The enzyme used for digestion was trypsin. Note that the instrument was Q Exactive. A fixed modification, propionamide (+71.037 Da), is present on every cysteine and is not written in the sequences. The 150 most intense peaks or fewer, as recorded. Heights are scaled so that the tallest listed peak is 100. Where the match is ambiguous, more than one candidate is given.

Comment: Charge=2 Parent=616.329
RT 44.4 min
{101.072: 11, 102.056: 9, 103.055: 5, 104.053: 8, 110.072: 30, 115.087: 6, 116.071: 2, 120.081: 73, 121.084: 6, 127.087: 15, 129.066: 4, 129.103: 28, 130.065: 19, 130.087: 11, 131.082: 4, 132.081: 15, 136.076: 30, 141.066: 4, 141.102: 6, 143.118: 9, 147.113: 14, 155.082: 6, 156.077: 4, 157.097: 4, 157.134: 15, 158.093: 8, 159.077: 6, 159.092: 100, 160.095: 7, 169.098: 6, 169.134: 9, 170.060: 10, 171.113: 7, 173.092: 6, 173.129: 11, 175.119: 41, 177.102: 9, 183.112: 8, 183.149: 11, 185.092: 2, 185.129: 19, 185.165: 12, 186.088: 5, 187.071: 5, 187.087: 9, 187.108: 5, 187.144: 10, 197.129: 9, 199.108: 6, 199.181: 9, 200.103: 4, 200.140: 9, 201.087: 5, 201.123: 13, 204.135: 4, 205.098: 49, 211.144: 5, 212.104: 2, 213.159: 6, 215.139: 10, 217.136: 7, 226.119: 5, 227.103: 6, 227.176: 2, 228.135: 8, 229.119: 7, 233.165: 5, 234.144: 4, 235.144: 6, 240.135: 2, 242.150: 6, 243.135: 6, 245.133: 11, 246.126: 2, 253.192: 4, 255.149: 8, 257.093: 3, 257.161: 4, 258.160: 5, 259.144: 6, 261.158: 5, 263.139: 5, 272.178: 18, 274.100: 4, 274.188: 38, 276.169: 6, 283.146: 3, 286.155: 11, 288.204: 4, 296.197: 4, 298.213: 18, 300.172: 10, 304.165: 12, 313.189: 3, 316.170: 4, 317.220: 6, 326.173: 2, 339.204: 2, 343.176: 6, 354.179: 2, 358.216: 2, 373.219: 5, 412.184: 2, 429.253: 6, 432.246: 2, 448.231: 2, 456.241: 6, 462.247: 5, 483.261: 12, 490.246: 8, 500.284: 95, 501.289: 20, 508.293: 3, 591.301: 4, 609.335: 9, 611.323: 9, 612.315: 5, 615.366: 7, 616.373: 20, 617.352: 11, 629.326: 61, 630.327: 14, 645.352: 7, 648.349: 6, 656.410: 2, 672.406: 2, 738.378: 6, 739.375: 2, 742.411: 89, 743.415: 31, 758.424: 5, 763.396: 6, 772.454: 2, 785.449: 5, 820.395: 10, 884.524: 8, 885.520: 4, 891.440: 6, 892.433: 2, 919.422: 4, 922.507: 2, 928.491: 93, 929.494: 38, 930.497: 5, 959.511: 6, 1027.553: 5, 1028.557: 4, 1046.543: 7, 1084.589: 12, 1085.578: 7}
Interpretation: FGVWLEPEVR 99%
Monoisotopic mass: 1230.6397 Da
Matched intensity: 57%
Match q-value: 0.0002
Residues the ladder does not order: P7-E8
Matched peaks: imm W = 159.092; y4 = 500.284; y7 = 928.491; y6 = 742.411; imm F = 120.081; y5 = 629.326; b2 = 205.098; y1 = 175.119; y7 isotope = 929.494; y2 = 274.188; y6 isotope = 743.415; int. GV-CO = 129.103; y4 isotope = 501.289; int. WL-CO = 272.178; y5 isotope = 630.327; int. EV-CO = 201.123; b3 = 304.165; y9 = 1084.589; y4-NH3 = 483.261; b3-H2O = 286.155; int. LE-CO = 215.139; int. WL = 300.172; imm E = 102.056; b2-H2O = 187.087; a2 = 177.102; b4 = 490.246; y1-NH3 = 158.093; int. EV = 229.119; imm W isotope = 160.095; int. EP-CO = 199.108; imm F isotope = 121.084; a3 = 276.169; y7-NH3^2+ = 456.241; int. EP = 227.103; int. LE = 243.135; int. GVW = 343.176; a4 = 462.247; y7 2nd isotope = 930.497; y8 = 1027.553; y2-NH3 = 257.161; y8 isotope = 1028.557; int. GV = 157.097; int. PEV = 326.173